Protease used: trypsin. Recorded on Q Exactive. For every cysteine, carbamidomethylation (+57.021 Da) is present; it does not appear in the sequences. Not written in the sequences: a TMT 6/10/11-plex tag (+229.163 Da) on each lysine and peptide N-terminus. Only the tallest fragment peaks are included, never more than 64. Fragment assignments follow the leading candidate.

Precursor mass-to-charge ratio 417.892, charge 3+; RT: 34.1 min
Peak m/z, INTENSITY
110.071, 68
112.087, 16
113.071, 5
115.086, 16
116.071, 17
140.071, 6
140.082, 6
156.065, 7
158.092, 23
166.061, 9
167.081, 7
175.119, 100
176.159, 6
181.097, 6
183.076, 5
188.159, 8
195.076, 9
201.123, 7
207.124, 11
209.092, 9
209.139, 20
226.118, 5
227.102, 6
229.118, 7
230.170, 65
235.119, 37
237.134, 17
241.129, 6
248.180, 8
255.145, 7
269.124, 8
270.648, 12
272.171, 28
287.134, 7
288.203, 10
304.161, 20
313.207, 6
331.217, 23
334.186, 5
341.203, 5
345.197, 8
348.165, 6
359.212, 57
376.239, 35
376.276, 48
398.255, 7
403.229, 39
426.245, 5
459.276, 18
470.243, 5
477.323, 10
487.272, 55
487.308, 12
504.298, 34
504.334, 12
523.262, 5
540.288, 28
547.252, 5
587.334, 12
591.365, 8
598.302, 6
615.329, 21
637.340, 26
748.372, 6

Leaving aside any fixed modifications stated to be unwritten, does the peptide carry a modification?
No reportable modification.

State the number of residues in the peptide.
It contains 8 residues.

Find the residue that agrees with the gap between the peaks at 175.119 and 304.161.
Measured gap 129.042 versus residue mass 129.043: a match to glutamate (E).

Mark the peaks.
mz,ion
175.119,y1
304.161,y2
403.229,y3
540.288,y4
270.648,y4++
637.340,y5
359.212,b1
487.272,b2
615.329,b3
158.092,y1-NH3
287.134,y2-NH3
523.262,y4-NH3
748.372,y6-NH3
470.243,b2-NH3
598.302,b3-NH3
331.217,a1
459.276,a2
587.334,a3
201.123,int VE-CO
207.124,int PH-CO
209.139,int HV-CO
226.118,int QP
229.118,int VE
235.119,int PH
237.134,int HV
334.186,int PHV
110.071,imm H
112.087,imm R-NH3
230.170,intact tag

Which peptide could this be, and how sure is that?
1. EQQPHVER | 0.99

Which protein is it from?
Protein KHNYN (KHNYN, O15037), residues 26 to 33.